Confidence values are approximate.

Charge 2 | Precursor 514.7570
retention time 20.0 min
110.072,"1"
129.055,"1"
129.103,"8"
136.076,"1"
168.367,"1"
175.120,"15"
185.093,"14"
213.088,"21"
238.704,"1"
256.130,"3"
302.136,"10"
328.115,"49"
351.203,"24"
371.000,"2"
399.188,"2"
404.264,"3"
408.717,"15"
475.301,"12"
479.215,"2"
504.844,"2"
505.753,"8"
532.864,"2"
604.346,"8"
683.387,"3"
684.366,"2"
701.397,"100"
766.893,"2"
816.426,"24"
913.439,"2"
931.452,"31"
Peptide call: PDDPEATKR - almost certain, 99%
Precursor error: +5.8 ppm
Organism: Homo sapiens
Neutral mass: 1027.499 Da
Stretches of unproven order: T7-K8
Peaks accounted for:
175.12	y(1)
404.26	y(3)
475.30	y(4)
604.35	y(5)
701.40	y(6)
351.20	y(6)++
816.43	y(7)
408.72	y(7)++
931.45	y(8)
213.09	b(2)
328.12	b(3)
683.39	y(6)-H2O
684.37	y(6)-NH3
913.44	y(8)-H2O
185.09	a(2)
505.75	precursor-H2O++
302.14	internal EAT
399.19	internal PEAT

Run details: Origin (species): Homo sapiens. Precursor fragmentation: HCD.